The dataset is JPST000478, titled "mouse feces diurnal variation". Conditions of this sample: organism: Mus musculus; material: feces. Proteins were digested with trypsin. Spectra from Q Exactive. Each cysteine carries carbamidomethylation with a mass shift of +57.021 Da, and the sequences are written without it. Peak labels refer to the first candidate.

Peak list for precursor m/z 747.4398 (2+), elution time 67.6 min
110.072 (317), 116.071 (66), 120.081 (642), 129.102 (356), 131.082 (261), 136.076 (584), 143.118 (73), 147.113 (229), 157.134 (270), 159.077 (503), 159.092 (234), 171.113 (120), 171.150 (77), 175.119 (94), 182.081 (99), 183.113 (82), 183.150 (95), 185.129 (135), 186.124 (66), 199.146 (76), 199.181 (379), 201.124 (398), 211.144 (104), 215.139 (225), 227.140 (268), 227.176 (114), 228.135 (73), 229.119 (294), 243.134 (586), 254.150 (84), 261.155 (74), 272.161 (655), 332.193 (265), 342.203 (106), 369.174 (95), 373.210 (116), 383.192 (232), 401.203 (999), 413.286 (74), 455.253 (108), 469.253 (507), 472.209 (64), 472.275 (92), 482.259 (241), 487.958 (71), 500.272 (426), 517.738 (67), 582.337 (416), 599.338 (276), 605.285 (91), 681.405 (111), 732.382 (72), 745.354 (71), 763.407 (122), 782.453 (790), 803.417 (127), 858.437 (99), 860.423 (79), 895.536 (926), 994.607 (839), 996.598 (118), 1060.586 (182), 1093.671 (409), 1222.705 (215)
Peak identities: {"147.113": "y1", "261.155": "y3", "332.193": "y4", "469.253": "y5", "582.337": "y6", "681.405": "y7", "782.453": "y8", "895.536": "y9", "994.607": "y10", "1093.671": "y11", "159.077": "b2", "272.161": "b3", "401.203": "b4", "500.272": "b5", "599.338": "b6", "129.102": "y1-H2O", "186.124": "y2-H2O", "254.150": "b3-H2O", "383.192": "b4-H2O", "482.259": "b5-H2O", "131.082": "a2", "373.210": "a4", "472.275": "a5", "157.134": "int(AL-CO)", "171.150": "int(VV-CO)", "183.113": "int(TV-H2O)", "185.129": "int(AL)", "199.146": "int(VV)", "201.124": "int(TV)", "215.139": "int(LT)", "229.119": "int(EV)", "243.134": "int(LE)", "342.203": "int(LEV)", "110.072": "imm H"}
Call: SALEVVLTVLHAGGK
Match probability: 0.99
PTMs: none
Molecular formula: C67H116N18O20
Calculated mass: 1492.8613 Da
Precursor error: +2.5 ppm
Intensity explained: 71%
Cleavages seen: 12 of 14
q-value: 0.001